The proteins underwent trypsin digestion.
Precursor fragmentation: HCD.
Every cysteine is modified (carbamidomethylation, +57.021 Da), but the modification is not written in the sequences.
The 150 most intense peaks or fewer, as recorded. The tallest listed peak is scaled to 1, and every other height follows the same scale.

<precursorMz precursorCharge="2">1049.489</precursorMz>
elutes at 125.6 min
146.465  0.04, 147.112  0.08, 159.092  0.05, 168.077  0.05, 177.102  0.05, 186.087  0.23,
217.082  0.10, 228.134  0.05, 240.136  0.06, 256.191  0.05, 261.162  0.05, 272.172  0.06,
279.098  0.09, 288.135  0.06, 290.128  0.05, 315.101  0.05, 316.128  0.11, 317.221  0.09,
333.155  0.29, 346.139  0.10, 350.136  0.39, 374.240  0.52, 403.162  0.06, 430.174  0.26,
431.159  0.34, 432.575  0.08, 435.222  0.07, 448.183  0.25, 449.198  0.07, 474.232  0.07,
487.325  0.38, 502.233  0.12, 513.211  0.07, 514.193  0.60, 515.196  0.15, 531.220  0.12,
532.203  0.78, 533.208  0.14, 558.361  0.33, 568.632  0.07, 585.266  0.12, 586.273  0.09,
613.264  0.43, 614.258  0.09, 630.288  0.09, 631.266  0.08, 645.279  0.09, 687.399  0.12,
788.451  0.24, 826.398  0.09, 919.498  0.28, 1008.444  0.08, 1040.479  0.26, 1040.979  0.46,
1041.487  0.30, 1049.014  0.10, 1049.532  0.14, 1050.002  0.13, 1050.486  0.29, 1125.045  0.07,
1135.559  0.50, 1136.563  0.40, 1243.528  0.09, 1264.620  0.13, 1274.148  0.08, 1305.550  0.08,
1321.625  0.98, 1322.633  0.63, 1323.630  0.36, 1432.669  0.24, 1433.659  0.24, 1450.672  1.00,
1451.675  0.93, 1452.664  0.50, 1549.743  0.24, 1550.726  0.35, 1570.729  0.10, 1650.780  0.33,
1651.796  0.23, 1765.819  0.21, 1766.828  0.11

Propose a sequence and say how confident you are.
QGFDTVEGESEMTEALGGLK
Chance of being right: 99%

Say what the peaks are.
147.112 [y1+], 168.077 [b2-H2O+], 186.087 [b2+], 217.082 [DT internal], 228.134 [LGG internal], 316.128 [b3-NH3+], 317.221 [y3+], 333.155 [b3+], 374.240 [y4+], 430.174 [b4-H2O+], 431.159 [b4-NH3+], 448.183 [b4+], 487.325 [y5+], 531.220 [b5-H2O+], 532.203 [b5-NH3+], 533.208 [b5-NH3+ 13C], 558.361 [y6+], 630.288 [b6-H2O+], 631.266 [b6-NH3+], 687.399 [y7+], 788.451 [y8+], 919.498 [y9+], 1040.479 [prec-H2O++], 1040.979 [prec-NH3++], 1041.487 [prec-NH3++ 13C], 1135.559 [y11+], 1136.563 [y11+ 13C], 1264.620 [y12+], 1321.625 [y13+], 1322.633 [y13+ 13C], 1323.630 [y13+ 13C2], 1432.669 [y14-H2O+], 1433.659 [y14-NH3+], 1450.672 [y14+], 1451.675 [y14+ 13C], 1549.743 [y15+], 1650.780 [y16+], 1651.796 [y16+ 13C], 1765.819 [y17+], 1766.828 [y17+ 13C]

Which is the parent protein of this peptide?
Phosphoglycerol transferase (Bd2574, Q6MK39, Bdellovibrio bacteriovorus), residues 441 to 460.

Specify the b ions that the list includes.
b2, b3 and b4.